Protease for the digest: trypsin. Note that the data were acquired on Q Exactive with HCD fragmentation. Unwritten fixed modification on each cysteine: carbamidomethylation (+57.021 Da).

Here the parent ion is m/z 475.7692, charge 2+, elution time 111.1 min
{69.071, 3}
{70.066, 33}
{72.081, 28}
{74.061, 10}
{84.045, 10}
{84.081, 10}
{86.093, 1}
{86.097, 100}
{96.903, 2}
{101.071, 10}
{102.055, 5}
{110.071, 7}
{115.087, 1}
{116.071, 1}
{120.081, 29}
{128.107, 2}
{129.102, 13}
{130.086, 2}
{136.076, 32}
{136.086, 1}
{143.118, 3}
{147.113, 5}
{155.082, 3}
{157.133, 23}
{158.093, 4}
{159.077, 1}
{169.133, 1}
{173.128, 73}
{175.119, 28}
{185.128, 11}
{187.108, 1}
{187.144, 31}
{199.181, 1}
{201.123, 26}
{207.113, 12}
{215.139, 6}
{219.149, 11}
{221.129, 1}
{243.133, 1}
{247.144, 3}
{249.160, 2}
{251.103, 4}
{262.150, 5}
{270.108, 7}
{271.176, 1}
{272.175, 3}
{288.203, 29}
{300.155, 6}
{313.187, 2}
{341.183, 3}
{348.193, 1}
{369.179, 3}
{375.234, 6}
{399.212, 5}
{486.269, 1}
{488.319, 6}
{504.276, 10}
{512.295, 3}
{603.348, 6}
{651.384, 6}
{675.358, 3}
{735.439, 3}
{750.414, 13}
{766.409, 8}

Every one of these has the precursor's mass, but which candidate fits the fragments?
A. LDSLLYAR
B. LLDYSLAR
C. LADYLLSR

C fits best. In terms of matched b and y ions, the counts are 1 for A, 1 for B and 8 for C.

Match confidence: confident, 99%
Ion assignments: 86.097 = immonium L/I, 136.076 = immonium Y, 175.119 = y(1), 157.133 = a(2), 185.128 = b(2), 766.409 = y(6), 488.319 = y(4), 300.155 = b(3), 375.234 = y(3), 651.384 = y(5), 262.150 = y(2), 158.093 = y(1)-NH3